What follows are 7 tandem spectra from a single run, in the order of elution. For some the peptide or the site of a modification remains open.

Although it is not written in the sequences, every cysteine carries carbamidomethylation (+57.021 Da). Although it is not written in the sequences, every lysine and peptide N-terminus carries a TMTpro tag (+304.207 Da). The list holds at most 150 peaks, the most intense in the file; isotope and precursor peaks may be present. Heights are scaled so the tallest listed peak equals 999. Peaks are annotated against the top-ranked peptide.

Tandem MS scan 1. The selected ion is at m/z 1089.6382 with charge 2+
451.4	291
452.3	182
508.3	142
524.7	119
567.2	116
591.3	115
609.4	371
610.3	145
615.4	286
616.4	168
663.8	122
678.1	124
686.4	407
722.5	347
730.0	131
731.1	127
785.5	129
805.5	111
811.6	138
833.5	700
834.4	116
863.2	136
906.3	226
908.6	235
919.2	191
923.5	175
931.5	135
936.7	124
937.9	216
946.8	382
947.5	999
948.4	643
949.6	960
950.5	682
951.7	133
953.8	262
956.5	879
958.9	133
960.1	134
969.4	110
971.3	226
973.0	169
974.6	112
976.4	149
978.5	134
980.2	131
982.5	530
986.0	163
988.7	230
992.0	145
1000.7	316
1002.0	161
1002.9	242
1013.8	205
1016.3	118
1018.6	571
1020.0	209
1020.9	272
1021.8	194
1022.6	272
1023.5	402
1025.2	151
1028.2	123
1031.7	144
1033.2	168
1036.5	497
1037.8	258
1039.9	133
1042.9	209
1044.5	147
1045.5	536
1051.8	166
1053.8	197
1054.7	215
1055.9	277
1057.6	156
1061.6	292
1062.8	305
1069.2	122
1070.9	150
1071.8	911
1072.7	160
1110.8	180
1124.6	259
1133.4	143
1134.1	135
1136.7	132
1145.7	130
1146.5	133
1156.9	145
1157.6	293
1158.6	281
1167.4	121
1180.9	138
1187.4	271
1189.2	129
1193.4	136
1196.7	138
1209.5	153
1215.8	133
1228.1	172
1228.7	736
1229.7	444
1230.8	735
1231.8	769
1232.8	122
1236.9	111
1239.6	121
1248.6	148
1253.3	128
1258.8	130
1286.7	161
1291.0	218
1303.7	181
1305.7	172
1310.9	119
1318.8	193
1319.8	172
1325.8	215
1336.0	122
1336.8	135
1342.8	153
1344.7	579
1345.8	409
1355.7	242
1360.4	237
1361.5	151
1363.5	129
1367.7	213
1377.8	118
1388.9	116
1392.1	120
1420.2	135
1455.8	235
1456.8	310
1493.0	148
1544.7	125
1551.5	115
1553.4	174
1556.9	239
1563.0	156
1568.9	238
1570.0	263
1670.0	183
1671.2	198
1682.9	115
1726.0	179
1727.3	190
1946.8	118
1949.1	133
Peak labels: 451.4: y1, 508.3: y2, 609.4: y3, 722.5: y4, 949.6: y7, 1230.8: y10, 1344.7: y11, 1563.0: y13, 1726.0: y14, 452.3: b1, 615.4: b2, 686.4: b3, 833.5: b4, 947.5: b5, 1044.5: b6, 1157.6: b7, 1228.7: b8, 1342.8: b10, 1455.8: b11, 1568.9: b12, 1670.0: b13, 805.5: a4, 610.3: y3 isotope, 834.4: b4 isotope, 948.4: b5 isotope, 950.5: y7 isotope, 1229.7: b8 isotope, 1345.8: y11 isotope, 1570.0: b12 isotope, 1671.2: b13 isotope
Ranked matches:
1. FYAFNPLAGGLLTGK via the M+1 peak 99%
Explained intensity: 32%

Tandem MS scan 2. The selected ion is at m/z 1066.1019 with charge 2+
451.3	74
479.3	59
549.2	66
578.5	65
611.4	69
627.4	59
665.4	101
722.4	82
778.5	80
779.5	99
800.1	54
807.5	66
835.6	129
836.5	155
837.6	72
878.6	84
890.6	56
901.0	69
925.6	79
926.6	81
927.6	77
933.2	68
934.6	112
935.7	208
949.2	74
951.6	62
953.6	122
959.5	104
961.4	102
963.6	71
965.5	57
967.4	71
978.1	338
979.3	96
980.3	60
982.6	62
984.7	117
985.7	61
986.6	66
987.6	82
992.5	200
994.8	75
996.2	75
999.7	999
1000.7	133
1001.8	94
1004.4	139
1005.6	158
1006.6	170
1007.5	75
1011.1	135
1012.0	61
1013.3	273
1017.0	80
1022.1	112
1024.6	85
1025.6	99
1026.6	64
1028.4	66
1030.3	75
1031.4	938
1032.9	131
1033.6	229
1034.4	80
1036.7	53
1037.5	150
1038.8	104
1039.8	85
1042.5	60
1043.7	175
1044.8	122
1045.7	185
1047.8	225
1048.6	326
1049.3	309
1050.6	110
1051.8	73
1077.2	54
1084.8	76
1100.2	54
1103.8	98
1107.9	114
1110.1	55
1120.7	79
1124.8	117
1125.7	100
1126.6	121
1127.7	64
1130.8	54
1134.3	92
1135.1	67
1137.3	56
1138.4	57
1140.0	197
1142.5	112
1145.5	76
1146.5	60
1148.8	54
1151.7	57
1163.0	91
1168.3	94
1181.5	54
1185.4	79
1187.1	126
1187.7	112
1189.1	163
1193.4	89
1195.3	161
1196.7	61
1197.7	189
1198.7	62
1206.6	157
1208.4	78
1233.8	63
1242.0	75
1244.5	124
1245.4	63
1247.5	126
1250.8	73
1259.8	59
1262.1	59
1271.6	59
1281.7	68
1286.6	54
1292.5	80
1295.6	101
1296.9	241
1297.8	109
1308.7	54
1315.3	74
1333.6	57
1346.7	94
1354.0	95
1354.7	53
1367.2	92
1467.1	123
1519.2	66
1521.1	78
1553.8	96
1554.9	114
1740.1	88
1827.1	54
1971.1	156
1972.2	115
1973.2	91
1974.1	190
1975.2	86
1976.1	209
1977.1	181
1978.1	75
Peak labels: 549.2: y5, 778.5: y8, 925.6: y9, 1024.6: y10, 1196.7: y12, 1295.6: y13, 479.3: b2, 578.5: b3, 665.4: b4, 722.4: b5, 835.6: b6, 934.6: b7, 1005.6: b8, 1006.6: y10-H2O, 987.6: b8-H2O, 1187.7: b10-H2O, 451.3: a2, 807.5: a6
Ranked matches:
1. SSVSGIVATVFGATGFLGR via the M+1 peak 90%
Explained intensity: 10%

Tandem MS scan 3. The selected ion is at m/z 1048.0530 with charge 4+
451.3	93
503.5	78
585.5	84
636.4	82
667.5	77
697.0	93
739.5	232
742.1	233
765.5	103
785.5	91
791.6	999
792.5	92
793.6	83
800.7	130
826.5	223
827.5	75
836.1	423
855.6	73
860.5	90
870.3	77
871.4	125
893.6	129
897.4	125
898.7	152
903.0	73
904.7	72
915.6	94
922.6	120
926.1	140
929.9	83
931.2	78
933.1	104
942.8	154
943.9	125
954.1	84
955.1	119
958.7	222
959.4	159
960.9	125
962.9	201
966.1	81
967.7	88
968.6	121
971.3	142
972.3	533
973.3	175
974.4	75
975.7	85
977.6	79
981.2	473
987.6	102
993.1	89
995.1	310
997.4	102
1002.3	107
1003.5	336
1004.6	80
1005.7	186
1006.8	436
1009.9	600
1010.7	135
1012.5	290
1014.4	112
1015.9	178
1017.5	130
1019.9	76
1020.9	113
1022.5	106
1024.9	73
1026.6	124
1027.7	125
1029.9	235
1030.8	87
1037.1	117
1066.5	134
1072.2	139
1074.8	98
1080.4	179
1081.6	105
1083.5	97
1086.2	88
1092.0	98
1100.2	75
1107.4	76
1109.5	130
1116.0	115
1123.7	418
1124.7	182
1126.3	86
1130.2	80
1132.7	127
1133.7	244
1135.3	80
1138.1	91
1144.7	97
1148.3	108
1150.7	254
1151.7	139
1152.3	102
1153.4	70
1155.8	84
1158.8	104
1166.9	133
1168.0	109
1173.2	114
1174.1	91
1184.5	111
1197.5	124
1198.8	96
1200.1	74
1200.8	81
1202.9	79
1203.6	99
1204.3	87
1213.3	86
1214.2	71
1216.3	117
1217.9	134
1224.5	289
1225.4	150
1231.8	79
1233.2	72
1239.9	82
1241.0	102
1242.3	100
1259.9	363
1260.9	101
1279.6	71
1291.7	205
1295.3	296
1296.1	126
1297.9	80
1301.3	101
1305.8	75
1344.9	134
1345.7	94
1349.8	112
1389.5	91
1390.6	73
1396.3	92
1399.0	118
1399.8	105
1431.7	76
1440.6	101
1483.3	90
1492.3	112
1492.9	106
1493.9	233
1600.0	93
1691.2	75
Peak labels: 451.3: y1, 739.5: y3, 826.5: y4, 897.4: y5, 968.6: y6, 1291.7: y9, 855.6: y13 2+, 1006.8: y16 2+, 1123.7: y18 2+, 1224.5: y20 2+, 1259.9: y21 2+, 1295.3: y22 2+, 1344.9: y23 2+, 765.5: b4, 893.6: b5, 1022.5: b6, 836.1: b12 2+, 972.3: b15 2+, 1132.7: b18 2+, 1399.0: b23 2+, 827.5: y4 isotope
Ranked matches:
1. TVFIQEFTETVAANSSFSQSFAVTPILAASCQK via the M+1 peak 80%
2. TVFIQEFTETVAAN[+0.9840]SSFSQSFAVTPILAASCQK 5%
Either deamidation, or the instrument picked a heavier isotope.

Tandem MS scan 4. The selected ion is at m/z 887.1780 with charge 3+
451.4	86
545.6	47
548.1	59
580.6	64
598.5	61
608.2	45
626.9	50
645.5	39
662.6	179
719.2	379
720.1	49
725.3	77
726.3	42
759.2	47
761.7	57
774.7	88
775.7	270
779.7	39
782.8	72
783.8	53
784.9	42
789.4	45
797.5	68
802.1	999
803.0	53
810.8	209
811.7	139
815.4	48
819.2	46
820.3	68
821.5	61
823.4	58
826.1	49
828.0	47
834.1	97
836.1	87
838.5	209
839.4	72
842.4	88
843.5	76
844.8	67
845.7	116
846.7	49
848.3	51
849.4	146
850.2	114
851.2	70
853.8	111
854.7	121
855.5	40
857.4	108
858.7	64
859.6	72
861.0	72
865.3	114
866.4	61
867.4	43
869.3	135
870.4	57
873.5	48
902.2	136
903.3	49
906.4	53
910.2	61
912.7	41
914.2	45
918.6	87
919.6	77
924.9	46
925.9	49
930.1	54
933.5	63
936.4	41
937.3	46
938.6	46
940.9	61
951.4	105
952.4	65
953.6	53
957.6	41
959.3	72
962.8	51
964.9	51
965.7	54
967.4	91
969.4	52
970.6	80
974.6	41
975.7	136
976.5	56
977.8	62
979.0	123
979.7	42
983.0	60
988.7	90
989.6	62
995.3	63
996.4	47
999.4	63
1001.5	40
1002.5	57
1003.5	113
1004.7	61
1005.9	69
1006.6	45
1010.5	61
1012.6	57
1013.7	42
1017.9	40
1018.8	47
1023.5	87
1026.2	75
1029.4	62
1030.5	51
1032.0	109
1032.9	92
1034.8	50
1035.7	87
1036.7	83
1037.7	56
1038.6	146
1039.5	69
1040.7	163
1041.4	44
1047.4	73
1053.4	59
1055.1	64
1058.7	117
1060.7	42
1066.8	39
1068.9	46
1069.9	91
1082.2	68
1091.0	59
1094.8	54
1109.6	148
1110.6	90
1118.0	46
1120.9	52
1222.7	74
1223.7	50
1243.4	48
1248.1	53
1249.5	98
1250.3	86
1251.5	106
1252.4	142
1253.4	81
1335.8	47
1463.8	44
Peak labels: 451.4: y3, 725.3: y5, 838.5: y6, 951.4: y7, 1038.6: y8, 1109.6: y9, 1222.7: y10, 1335.8: y11, 1463.8: y13, 1094.8: b4, 662.6: b7 2+, 719.2: b8 2+, 775.7: b9 2+, 854.7: b11 2+, 802.1: b10-H2O 2+, 845.7: b11-H2O 2+, 902.2: b12-H2O 2+, 726.3: y5 isotope, 952.4: y7 isotope, 1039.5: y8 isotope, 1110.6: y9 isotope, 1223.7: y10 isotope
Ranked matches:
1. DKELTGALIASLINCYIR via the M+1 peak 99%
Explained intensity: 29%

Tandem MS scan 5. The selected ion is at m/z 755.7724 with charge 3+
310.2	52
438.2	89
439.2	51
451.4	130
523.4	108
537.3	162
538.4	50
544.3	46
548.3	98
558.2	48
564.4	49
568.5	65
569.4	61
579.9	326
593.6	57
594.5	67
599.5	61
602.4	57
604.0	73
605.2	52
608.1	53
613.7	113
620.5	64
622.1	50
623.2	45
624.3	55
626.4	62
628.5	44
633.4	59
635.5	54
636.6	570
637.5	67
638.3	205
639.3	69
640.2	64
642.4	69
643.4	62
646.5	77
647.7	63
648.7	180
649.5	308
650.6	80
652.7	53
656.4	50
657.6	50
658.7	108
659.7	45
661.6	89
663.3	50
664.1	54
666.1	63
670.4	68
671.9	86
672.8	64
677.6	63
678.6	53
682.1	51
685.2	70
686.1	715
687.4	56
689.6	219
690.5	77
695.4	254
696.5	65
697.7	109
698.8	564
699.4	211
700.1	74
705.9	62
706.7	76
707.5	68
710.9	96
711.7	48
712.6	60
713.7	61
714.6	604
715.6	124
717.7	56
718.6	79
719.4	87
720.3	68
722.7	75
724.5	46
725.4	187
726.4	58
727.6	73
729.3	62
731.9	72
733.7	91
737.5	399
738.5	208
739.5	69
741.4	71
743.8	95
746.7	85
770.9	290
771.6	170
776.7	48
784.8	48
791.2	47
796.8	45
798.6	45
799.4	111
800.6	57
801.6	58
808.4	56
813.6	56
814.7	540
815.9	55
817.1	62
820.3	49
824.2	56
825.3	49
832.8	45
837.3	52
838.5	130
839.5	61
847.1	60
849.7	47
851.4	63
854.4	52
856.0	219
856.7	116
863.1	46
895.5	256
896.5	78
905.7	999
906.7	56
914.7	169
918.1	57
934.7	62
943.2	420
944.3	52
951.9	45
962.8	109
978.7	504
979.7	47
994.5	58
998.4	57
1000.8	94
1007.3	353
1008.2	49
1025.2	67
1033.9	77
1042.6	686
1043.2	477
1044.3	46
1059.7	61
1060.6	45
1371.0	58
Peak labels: 310.2: y3, 438.2: y5, 537.3: y6, 638.3: y7, 725.4: y8, 838.5: y9, 895.5: y10, 994.5: y11, 579.9: b8 2+, 636.6: b9 2+, 1371.0: b10, 686.1: b10 2+, 714.6: b11 2+, 770.9: b12 2+, 814.7: b13 2+, 914.7: b15 2+, 943.2: b16 2+, 978.7: b17 2+, 1007.3: b18 2+, 1042.6: b19 2+, 905.7: b15-H2O 2+, 538.4: y6 isotope, 639.3: y7 isotope, 726.4: y8 isotope, 839.5: y9 isotope, 896.5: y10 isotope
Ranked matches:
1. IDNSVLVLIVGLSTVGAGAY 90%
Explained intensity: 42%

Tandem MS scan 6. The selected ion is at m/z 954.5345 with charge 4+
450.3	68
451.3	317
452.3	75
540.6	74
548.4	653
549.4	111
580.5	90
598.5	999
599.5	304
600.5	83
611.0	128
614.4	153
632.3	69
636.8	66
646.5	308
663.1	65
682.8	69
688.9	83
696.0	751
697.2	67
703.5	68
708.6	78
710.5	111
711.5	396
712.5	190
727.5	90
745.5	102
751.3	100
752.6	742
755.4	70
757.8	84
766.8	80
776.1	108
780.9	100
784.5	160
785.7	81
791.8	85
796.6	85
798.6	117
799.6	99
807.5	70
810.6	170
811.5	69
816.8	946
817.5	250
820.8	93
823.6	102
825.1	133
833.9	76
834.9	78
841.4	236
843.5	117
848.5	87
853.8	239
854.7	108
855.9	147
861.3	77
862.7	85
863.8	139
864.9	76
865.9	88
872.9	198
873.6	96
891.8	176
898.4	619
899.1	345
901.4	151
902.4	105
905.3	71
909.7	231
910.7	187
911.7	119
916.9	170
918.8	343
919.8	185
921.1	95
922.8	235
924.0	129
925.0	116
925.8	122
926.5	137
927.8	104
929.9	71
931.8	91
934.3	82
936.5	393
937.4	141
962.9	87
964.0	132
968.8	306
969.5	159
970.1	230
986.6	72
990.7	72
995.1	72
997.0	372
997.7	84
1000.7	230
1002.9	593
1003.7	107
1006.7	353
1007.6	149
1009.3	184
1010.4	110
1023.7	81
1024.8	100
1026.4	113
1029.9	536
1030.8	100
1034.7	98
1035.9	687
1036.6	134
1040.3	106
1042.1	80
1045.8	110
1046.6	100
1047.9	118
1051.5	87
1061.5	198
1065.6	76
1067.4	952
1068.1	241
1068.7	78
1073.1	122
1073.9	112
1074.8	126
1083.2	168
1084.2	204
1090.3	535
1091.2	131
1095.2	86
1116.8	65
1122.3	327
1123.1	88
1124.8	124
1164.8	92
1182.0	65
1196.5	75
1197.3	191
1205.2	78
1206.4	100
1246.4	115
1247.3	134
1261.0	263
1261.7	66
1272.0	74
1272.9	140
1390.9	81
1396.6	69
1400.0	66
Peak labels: 451.3: y1, 598.5: y2, 711.5: y3, 798.6: y4, 1024.8: y6, 548.4: y7 2+, 703.5: b4, 1045.8: b7, 1400.0: b10, 909.7: b14 2+, 1083.2: b17 2+, 1246.4: b20 2+, 452.3: y1 isotope, 599.5: y2 isotope, 712.5: y3 isotope
Ranked matches:
1. VADILTQLLQTDDSAEFNLVNNALLSIFK via the M+1 peak 60%
2. VADILTQLLQTDDSAEFNLVN[+0.9840]NALLSIFK 10%
3. VADILTQLLQTDDSAEFNLVNN[+0.9840]ALLSIFK 10%
Either deamidation, or the instrument picked a heavier isotope.

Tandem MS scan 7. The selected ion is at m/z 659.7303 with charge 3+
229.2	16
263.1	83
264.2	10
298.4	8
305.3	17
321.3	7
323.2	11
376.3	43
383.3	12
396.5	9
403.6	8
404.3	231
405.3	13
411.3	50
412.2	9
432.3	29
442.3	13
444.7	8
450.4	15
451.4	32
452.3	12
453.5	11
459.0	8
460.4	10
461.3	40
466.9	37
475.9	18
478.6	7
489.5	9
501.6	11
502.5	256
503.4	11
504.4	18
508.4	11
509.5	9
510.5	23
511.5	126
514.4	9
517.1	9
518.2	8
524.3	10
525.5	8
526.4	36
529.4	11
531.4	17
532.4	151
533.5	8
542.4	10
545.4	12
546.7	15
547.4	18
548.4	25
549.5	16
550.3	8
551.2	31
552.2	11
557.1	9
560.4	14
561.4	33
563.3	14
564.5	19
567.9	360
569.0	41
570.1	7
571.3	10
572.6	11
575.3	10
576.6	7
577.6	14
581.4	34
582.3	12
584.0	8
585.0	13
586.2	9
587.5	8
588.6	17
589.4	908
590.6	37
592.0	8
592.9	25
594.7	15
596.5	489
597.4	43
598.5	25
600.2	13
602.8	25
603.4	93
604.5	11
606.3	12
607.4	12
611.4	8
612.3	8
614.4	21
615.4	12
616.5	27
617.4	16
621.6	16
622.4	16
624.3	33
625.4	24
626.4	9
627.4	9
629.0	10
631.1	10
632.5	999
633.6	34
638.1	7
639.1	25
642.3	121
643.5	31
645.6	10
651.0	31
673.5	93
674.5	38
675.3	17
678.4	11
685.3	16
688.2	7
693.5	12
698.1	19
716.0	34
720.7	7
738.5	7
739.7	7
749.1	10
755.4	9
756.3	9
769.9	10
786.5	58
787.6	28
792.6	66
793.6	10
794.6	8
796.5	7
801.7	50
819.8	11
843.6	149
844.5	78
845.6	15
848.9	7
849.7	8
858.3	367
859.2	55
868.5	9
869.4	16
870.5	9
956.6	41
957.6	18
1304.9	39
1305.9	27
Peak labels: 263.1: y2, 673.5: y6, 786.5: y7, 843.6: y8, 956.6: y9, 511.5: b8 2+, 567.9: b9 2+, 596.5: b10 2+, 1304.9: b11, 858.3: b15 2+, 502.5: b8-H2O 2+, 674.5: y6 isotope, 787.6: y7 isotope, 844.5: y8 isotope, 957.6: y9 isotope, 1305.9: b11 isotope
Ranked matches:
1. AFAVVASALGIPSLLPF 90%
Explained intensity: 33%

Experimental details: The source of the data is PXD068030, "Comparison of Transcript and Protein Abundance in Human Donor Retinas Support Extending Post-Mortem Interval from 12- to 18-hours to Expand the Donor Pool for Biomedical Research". The sample is from Homo sapiens. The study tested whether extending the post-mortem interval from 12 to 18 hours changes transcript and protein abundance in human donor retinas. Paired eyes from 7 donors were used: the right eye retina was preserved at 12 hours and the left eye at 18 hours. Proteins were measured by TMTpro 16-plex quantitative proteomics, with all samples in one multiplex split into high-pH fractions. Experimental condition: material: retina (macular punch inferior to fovea); mixed in multiplex: post-mortem interval 12 h and 18 h, 7 donors; fraction: high pH fraction 50% acetonitrile. Enzyme: trypsin. Acquisition details: instrument Orbitrap Eclipse, fragmentation CID. Fragment masses are of low resolution, good to about 0.5 m/z.